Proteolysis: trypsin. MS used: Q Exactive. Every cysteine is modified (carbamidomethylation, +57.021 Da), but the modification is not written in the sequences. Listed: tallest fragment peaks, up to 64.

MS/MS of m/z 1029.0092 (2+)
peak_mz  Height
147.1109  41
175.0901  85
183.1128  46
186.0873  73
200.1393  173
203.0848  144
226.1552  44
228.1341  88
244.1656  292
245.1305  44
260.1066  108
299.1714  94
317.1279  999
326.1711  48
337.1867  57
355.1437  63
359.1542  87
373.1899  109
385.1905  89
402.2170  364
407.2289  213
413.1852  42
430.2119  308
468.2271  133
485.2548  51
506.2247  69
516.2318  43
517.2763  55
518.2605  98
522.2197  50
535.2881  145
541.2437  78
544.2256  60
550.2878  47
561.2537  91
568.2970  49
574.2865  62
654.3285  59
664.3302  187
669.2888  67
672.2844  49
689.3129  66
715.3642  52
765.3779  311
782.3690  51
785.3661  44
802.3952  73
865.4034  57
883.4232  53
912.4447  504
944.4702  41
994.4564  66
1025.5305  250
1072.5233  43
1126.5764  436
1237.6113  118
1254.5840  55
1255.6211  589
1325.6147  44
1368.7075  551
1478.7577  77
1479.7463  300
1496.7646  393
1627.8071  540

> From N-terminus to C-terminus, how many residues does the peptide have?
The peptide has 17 residues.

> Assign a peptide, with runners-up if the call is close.
MANIMQLETLFTEQYPK [0.99]

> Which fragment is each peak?
| m/z | ion |
|---|---|
| 147.1109 | y1 |
| 244.1656 | y2 |
| 407.2289 | y3 |
| 535.2881 | y4 |
| 664.3302 | y5 |
| 765.3779 | y6 |
| 912.4447 | y7 |
| 1025.5305 | y8 |
| 1126.5764 | y9 |
| 1255.6211 | y10 |
| 1368.7075 | y11 |
| 1496.7646 | y12 |
| 1627.8071 | y13 |
| 203.0848 | b2 |
| 317.1279 | b3 |
| 430.2119 | b4 |
| 561.2537 | b5 |
| 689.3129 | b6 |
| 802.3952 | b7 |
| 226.1552 | y2-H2O |
| 517.2763 | y4-H2O |
| 518.2605 | y4-NH3 |
| 1237.6113 | y10-H2O |
| 1478.7577 | y12-H2O |
| 1479.7463 | y12-NH3 |
| 413.1852 | b4-NH3 |
| 544.2256 | b5-NH3 |
| 672.2844 | b6-NH3 |
| 785.3661 | b7-NH3 |
| 175.0901 | a2 |
| 402.2170 | a4 |
| 186.0873 | AN internal |
| 200.1393 | NI-CO internal |
| 228.1341 | NI internal |
| 245.1305 | IM internal |
| 260.1066 | MQ internal |
| 299.1714 | ANI internal |
| 359.1542 | TEQ internal |
| 373.1899 | IMQ internal |
| 506.2247 | FTEQ internal |
| 522.2197 | TEQY internal |

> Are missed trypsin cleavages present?
Zero missed sites.